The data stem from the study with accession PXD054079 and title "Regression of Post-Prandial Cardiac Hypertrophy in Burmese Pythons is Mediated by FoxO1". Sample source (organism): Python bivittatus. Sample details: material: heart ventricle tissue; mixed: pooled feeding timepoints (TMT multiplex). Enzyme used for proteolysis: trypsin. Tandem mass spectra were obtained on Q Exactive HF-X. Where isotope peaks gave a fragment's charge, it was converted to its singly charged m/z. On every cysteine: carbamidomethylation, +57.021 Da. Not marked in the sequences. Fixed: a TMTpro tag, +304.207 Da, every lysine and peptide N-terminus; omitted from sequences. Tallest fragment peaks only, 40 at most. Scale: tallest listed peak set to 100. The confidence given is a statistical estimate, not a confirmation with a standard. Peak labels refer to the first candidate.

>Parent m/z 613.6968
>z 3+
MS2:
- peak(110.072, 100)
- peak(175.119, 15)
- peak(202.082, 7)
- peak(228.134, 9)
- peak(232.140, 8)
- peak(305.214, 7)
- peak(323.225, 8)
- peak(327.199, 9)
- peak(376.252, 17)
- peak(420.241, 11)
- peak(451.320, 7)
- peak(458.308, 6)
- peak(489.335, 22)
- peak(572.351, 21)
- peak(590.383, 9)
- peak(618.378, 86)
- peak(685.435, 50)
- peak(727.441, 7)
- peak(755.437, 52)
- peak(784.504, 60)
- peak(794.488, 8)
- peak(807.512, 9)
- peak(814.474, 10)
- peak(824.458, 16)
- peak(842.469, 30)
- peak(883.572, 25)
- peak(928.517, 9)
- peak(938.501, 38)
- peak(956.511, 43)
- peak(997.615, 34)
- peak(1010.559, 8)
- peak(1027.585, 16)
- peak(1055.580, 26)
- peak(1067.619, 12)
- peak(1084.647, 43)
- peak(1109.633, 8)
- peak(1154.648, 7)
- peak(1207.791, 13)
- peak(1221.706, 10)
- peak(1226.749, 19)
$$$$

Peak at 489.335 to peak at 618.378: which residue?
The residue matching the gap of 129.043 is glutamate (E), residue mass 129.043.

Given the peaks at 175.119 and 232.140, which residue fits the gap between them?
The interval measures 57.021 and matches glycine (G), residue mass 57.021.

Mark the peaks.
* 110.072 = immonium H
* 175.119 = y1
* 202.082 = int(SN)
* 228.134 = int(IN)
* 232.140 = y2
* 305.214 = tag ion
* 376.252 = b1
* 458.308 = y4
* 489.335 = b2
* 572.351 = y5
* 590.383 = a3
* 618.378 = b3
* 685.435 = y6
* 727.441 = a4
* 755.437 = b4
* 784.504 = y7
* 814.474 = a5
* 824.458 = b5-H2O
* 842.469 = b5
* 883.572 = y8
* 928.517 = a6
* 938.501 = b6-H2O
* 956.511 = b6
* 997.615 = y9
* 1027.585 = a7
* 1055.580 = b7
* 1067.619 = y10-NH3
* 1084.647 = y10
* 1154.648 = b8
* 1221.706 = y11

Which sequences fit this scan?
ALEHSNVVINLIGR - confident